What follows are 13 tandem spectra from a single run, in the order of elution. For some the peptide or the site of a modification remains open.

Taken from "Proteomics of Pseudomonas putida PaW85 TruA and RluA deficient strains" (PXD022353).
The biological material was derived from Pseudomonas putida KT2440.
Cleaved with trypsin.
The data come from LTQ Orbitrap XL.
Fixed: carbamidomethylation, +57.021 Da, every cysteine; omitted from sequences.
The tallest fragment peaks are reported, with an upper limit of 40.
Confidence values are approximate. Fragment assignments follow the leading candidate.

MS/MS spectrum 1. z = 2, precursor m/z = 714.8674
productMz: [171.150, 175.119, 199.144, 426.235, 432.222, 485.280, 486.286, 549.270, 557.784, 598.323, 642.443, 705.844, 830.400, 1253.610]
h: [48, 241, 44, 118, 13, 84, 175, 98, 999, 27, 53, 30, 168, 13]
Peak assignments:
- 175.119: y1
- 432.222: y3
- 830.400: y7
- 557.784: y9++
- 199.144: b2
- 1253.610: b11
- 549.270: y9-NH3++
- 171.150: a2
Call: VVDQRPATEQER isolated at M+1 (fairly confident)
Monoisotopic mass: 1426.7165 Da; Taxon: Pseudomonas putida; Order taken from the database: Q4-R5, P6-E9, Q10-E11

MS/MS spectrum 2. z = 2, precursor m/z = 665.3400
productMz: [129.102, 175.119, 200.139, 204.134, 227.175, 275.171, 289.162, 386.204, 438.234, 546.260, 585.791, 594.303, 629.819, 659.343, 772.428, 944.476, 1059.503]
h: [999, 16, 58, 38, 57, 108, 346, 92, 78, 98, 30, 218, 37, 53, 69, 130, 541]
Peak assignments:
- 175.119: y1
- 289.162: y2
- 546.260: y5
- 659.343: y6
- 772.428: y7
- 944.476: y9
- 1059.503: y10
- 594.303: y11++
- 629.819: y12++
- 386.204: b4
- 585.791: y11-NH3++
- 200.139: int(AK)
- 227.175: int(LI)
Call: AAKN[Deamidated]GDLIAADNR (confident)
Monoisotopic mass: 1328.6684 Da; Taxon: Pseudomonas putida; Order taken from the database: G5-D6, A9-D11

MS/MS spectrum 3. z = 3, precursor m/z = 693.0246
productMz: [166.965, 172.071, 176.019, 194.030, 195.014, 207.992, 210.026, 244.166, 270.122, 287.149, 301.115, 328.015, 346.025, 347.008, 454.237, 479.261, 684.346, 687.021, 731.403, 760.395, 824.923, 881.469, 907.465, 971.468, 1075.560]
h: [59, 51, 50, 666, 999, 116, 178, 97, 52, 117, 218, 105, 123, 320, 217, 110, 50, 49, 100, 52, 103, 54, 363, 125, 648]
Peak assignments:
- 907.465: y8
- 454.237: y8++
- 1075.560: y10
- 760.395: y15++
- 824.923: y16++
- 881.469: y17++
- 287.149: a2
- 687.021: p-NH3+++
Call: QWLETGSAKPAPAVAMQYK isolated at M+1 (fairly confident)
Monoisotopic mass: 2075.0510 Da; Taxon: Pseudomonas putida; Order taken from the database: Q1-W2, T5-K9, P10-A11, P12-K19

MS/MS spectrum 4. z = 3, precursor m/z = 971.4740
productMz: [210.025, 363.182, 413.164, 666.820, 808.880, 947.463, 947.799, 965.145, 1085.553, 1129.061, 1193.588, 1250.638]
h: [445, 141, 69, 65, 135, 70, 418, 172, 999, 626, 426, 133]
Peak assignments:
- 363.182: y3
- 808.880: y15++
- 1085.553: y20++
- 1129.061: y21++
- 1193.588: y22++
- 947.463: y26+++
- 413.164: b4
- 965.145: p-H2O+++
- 947.799: y26+++ M+1
Call: APDELESPQSIKGEVPGTLEEARDGMR isolated at M+1 (tentative)

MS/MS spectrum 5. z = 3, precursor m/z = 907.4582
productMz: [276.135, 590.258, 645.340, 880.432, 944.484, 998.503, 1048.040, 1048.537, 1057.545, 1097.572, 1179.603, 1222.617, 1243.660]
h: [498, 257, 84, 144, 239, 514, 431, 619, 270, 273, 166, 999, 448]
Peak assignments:
- 645.340: y5
- 944.484: y8
- 880.432: y15++
- 998.503: y17++
- 1048.040: y18++
- 1097.572: y19++
- 1222.617: y21++
- 276.135: b2
- 1048.537: y18++ M+1
Call: FQSYVVHVDRESNTLALDEMIPR isolated at M+1 (fairly confident)
Monoisotopic mass: 2718.3435 Da; Taxon: Pseudomonas putida; Order taken from the database: F1-Q2, S3-Y4, H7-V8, D9-L15, A16-D18, E19-R23

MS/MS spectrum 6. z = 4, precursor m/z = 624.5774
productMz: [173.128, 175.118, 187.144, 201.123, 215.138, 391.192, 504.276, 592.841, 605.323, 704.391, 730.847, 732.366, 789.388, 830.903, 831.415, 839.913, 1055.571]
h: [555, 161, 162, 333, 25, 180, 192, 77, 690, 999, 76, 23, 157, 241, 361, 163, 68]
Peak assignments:
- 175.118: y1
- 391.192: y3
- 504.276: y4
- 605.323: y5
- 704.391: y6
- 201.123: b2
- 732.366: b14++
- 789.388: b15++
- 839.913: b16++
- 830.903: b16-H2O++
- 173.128: a2
- 187.144: int(TI-CO)
- 215.138: int(TI)
Call: TVVDGIAHIHASFN[Deamidated]NTIVTITDR (tentative); TVVDGIAHIHASFNN[Deamidated]TIVTITDR (doubtful)
Localization is not certain.

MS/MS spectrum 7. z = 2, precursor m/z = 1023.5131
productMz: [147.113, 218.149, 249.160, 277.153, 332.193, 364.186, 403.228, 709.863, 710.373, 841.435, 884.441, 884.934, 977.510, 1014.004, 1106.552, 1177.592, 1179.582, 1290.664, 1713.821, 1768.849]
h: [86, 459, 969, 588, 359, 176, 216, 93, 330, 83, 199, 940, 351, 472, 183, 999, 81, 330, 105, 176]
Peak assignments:
- 147.113: y1
- 218.149: y2
- 332.193: y3
- 403.228: y4
- 977.510: y9
- 1106.552: y10
- 1177.592: y11
- 1290.664: y12
- 709.863: y13++
- 884.441: y16++
- 277.153: b2
- 364.186: b3
- 249.160: a2
- 1014.004: p-NH3++
Call: YLSFDQIAEFREAAANAK isolated at M+2 (confident)
Monoisotopic mass: 2043.0062 Da; Taxon: Pseudomonas putida; Order taken from the database: Y1-L2, F4-D5, F10-A14

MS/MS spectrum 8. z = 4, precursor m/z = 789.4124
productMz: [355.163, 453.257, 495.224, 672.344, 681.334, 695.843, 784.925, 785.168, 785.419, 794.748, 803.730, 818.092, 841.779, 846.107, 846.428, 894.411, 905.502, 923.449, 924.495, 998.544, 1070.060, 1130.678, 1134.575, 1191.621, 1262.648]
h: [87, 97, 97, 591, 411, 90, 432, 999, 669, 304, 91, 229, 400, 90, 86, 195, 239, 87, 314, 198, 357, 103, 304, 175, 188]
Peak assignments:
- 672.344: y5
- 924.495: y17++
- 1070.060: y19++
- 1134.575: y20++
- 818.092: y22+++
- 841.779: y23+++
- 355.163: b4-H2O
Call: EVGSSAVAALEYQGLHGVLAIGSRDPQHYK isolated at M+2 (tentative)

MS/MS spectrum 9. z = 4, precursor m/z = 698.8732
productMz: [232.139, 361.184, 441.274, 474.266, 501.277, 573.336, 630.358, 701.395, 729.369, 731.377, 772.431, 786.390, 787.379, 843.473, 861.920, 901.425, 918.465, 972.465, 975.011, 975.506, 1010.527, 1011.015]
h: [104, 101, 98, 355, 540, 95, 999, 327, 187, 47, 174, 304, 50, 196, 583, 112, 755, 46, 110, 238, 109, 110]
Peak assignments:
- 232.139: y2
- 361.184: y3
- 474.266: y4
- 573.336: y5
- 630.358: y6
- 701.395: y7
- 772.431: y8
- 843.473: y9
- 861.920: b17++
- 918.465: b18++
- 975.011: b19++
- 1010.527: b20++
- 975.506: b19++ M+1
Call: AFDQAGKPIAAVCHGAQLLAAAGVLEGR isolated at M+1 (fairly confident)
Monoisotopic mass: 2790.4599 Da; Taxon: Pseudomonas putida; Order taken from the database: A1-Q17, G27-R28

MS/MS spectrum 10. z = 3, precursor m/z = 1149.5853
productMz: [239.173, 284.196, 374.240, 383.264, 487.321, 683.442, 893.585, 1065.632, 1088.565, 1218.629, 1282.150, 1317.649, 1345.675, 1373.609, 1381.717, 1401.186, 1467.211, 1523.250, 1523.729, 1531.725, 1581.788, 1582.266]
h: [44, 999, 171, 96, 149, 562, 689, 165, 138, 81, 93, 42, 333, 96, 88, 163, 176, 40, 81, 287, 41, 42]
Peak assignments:
- 374.240: y3
- 487.321: y4
- 683.442: y6
- 893.585: y8
- 1065.632: y10
- 1381.717: y13
- 1345.675: y24++
- 1467.211: y26++
- 1531.725: y27++
- 284.196: b3
- 383.264: b4
- 1401.186: y25-NH3++
- 1523.250: y27-NH3++
Call: GLLVEDQGAQCVFLEEFKNSDGDPLPVIVQK isolated at M+2 (leaning); GLLVEDQGAQCVFLDEFKNSEGDPLPVIVQK isolated at M+2 (doubtful)
More than one peptide fits the precursor and some of the fragments.

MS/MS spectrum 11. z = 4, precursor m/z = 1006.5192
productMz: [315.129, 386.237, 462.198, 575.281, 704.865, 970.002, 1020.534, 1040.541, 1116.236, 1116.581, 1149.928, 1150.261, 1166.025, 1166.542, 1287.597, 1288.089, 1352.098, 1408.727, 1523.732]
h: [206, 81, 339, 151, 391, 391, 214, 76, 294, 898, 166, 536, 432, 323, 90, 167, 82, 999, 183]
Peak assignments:
- 1040.541: y10
- 1408.727: y14
- 704.865: y14++
- 1523.732: y15
- 1116.236: y32+++
- 1149.928: y33+++
- 315.129: b4
- 462.198: b5
- 575.281: b6
- 1150.261: y33+++ M+1
Call: GGAEFITPLTLQALSGHPVHMDLLDPAAEAAMGHIELAK isolated at M+1 (tentative)

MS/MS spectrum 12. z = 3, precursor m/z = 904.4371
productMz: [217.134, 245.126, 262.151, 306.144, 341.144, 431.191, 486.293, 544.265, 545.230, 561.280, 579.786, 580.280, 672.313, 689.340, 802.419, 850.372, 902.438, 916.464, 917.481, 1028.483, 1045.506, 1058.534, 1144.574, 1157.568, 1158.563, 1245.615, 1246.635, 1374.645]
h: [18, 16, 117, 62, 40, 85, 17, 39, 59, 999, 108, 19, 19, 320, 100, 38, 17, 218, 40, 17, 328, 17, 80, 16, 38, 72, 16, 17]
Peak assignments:
- 262.151: y2
- 561.280: y5
- 689.340: y6
- 802.419: y7
- 916.464: y8
- 1045.506: y9
- 1144.574: y10
- 1245.615: y11
- 1374.645: y12
- 306.144: b3
- 850.372: b8
- 245.126: y2-NH3
- 672.313: y6-NH3
- 1028.483: y9-NH3
- 431.191: int(PFAD)
- 545.230: int(PFADN)
Call: AAYPFADNPFLQETVENLQPAMSR isolated at M+2 (fairly confident)
Monoisotopic mass: 2708.2905 Da; Taxon: Pseudomonas putida; Order taken from the database: A1-Y3, P4-N8, P9-Q12, P20-M22, S23-R24

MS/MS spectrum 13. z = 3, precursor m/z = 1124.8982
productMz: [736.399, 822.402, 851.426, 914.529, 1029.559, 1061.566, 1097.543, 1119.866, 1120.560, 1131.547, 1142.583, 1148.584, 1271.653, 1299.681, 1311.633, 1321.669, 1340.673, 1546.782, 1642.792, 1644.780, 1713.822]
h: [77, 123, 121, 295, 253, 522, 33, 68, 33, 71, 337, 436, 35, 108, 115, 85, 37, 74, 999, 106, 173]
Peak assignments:
- 736.399: y7
- 851.426: y8
- 1061.566: y10
- 1148.584: y11
- 1311.633: y12
- 1642.792: y15
- 1713.822: y16
- 1546.782: b15
- 1131.547: y11-NH3
- 1142.583: b11-NH3
Call: LIMPGNITFATDSANIAPSFYSPLN[Deamidated]NLAGSFK (leaning); LIMPGNITFATDSANIAPSFYSPLNN[Deamidated]LAGSFK (doubtful)
Localization is not certain.
Taxon: Pseudomonas putida